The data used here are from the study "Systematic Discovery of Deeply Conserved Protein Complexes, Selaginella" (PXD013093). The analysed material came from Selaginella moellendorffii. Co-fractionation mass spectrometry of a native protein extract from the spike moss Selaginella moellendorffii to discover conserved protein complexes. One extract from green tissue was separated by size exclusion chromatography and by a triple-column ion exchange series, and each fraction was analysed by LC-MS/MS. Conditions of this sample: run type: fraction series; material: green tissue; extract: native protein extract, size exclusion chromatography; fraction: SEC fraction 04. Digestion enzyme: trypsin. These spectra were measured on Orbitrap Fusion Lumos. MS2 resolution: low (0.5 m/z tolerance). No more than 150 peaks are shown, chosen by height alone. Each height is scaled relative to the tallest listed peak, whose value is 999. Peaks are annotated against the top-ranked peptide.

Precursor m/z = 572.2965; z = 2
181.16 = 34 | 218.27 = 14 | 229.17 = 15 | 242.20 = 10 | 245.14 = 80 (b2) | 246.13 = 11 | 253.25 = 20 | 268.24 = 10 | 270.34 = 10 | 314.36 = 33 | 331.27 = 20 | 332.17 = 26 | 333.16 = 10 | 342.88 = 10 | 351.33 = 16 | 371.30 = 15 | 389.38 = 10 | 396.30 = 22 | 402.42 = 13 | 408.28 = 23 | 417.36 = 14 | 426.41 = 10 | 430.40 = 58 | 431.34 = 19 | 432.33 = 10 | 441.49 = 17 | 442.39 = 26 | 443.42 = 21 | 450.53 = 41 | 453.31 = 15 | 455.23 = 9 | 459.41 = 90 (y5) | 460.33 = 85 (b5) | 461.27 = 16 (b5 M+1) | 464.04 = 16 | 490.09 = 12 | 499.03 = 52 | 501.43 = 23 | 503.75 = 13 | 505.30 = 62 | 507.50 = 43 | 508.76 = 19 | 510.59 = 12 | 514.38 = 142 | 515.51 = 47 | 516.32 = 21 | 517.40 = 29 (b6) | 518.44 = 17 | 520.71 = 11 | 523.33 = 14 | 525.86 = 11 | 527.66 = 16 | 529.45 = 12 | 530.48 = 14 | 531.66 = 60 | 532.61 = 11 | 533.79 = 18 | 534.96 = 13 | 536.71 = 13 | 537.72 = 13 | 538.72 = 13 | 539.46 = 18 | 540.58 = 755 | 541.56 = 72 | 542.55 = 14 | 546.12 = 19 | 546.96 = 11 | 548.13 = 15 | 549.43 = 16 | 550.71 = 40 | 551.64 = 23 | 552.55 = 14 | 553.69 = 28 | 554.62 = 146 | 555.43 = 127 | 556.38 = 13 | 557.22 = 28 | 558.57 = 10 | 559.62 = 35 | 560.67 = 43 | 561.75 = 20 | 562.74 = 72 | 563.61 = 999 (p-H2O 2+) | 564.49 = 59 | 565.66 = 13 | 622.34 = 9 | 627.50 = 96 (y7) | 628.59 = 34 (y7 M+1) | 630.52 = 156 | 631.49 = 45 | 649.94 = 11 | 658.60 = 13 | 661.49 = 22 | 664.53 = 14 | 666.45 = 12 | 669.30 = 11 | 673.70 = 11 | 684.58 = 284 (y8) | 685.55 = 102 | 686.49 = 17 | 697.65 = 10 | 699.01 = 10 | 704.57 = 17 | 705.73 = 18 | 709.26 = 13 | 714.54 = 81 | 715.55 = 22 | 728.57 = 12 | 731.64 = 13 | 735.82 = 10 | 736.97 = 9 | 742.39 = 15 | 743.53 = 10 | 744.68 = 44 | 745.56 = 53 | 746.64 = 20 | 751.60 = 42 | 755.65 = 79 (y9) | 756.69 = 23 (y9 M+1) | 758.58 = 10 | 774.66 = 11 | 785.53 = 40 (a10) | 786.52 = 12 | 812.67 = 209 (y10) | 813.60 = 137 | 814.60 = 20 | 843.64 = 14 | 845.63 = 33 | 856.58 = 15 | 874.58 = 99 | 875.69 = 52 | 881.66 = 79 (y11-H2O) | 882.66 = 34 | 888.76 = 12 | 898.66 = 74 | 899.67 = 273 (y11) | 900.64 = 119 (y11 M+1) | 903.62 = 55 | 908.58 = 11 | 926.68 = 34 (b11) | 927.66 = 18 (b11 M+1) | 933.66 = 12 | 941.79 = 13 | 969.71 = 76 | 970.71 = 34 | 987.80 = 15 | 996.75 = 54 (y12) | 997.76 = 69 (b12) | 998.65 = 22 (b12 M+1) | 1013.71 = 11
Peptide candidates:
#1 M[+15.9949]PSGAGPAGALAK	very strong
Calculated monoisotopic mass: 1142.5754 Da
Error: +2.7 ppm
Bonds covered: 9 of 12
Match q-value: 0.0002
Residues whose order the peaks leave open: P7-A8, G9-L11